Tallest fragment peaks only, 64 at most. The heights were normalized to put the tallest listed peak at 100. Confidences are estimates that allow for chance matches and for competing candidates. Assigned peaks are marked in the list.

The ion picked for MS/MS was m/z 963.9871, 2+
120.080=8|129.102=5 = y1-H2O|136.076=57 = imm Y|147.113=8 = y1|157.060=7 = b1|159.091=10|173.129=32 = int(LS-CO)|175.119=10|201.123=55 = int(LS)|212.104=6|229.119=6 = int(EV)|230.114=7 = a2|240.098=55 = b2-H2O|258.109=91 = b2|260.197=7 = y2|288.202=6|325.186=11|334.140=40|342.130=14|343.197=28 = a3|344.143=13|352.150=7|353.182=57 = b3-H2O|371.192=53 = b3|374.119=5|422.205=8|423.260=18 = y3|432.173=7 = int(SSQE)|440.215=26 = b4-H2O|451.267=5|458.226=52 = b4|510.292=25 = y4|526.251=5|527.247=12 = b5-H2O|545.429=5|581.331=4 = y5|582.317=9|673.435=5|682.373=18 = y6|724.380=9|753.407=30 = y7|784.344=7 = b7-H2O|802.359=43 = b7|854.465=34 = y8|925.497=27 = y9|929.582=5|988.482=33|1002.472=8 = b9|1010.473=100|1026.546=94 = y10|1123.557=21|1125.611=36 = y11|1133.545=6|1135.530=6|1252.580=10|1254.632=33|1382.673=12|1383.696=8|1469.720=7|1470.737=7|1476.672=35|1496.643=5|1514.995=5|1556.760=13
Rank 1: (fo)-QTLSSQEVTATATASYLK 0.90
Mods: formylation on the N-terminus | Elemental formula: C82H135N21O32 | Explained intensity: 65% | Cleavages seen: 15 of 17 | Protein: Variant surface glycoprotein MITAT 1.2 (P26332) | Location: 111-128 | Residues the ladder does not order: S5-E7

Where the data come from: In terms of species, the sample is from Trypanosoma brucei. The sample: material: cells; time: bloodstream form. Digestion enzyme: trypsin. The spectra were recorded on Q Exactive. Fragments with a clear isotope pattern were recalculated as singly charged ions.